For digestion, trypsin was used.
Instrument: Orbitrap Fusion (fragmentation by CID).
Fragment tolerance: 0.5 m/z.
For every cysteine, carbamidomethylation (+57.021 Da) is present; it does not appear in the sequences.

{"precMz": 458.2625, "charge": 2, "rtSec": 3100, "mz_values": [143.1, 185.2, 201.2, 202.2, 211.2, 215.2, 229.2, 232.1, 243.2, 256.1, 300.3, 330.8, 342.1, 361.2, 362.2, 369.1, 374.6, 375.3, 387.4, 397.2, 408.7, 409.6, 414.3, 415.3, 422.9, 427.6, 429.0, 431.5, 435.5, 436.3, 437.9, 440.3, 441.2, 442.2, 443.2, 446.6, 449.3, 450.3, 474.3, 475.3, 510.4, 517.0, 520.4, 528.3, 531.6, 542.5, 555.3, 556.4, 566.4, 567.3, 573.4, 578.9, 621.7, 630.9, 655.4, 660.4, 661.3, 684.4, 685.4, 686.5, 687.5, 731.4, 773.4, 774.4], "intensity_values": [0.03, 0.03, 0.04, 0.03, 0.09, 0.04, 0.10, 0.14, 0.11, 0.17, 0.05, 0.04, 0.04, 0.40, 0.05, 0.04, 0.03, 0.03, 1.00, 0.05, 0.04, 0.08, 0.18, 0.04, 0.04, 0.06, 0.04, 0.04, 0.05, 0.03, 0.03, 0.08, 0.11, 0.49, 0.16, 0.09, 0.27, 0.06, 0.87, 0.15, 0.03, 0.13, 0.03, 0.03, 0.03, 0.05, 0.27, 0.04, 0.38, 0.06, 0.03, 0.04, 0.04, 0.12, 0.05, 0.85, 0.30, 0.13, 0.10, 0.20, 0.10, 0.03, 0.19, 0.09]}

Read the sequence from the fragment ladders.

The precursor ion (m/z 458.2625, charge 2+) has a neutral mass of 914.510 Da.

y series read C-terminus first; origin at water plus a proton (19.018):
y2 232.1: +213.1 = a gap that could be G + R, or N + V
y3 361.2: +129.1 = E
y4 474.3: +113.1 = L/I
y5 660.4: +186.1 = W
y6 773.4: +113.0 = L/I
Subtract the last y ion from the whole peptide (MH+): 142.1 = a mass that would fit A + A

b series from the N-terminal end, starting value H+ (1.007):
b2 143.1: +142.1 = a mass that would fit A + A
b3 256.1: +113.0 = L/I
b4 442.2: +186.1 = W
b5 555.3: +113.1 = L/I
b6 684.4: +129.1 = E
Step from the final b ion to the whole peptide (MH+ - H2O): 213.1 = a gap that could be G + R, or N + V

These singly charged ions give only part of the sequence: [142.1]LWLE[213.1]. Any L could be I.

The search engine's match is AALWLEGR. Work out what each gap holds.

Gap 142.1 -> AA (142.074)
Gap 213.1 -> GR (213.123)
Total: 914.497 Da calculated, 914.510 Da from the precursor.

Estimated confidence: confident
Ion assignments:
  143.1 b2
  232.1 y2
  256.1 b3
  361.2 y3
  362.2 y3 isotope
  387.4 y6++
  442.2 b4
  443.2 b4 isotope
  449.3 precursor-H2O++
  474.3 y4
  475.3 y4 isotope
  555.3 b5
  556.4 b5 isotope
  660.4 y5
  661.3 y5 isotope
  684.4 b6
  773.4 y6
  774.4 y6 isotope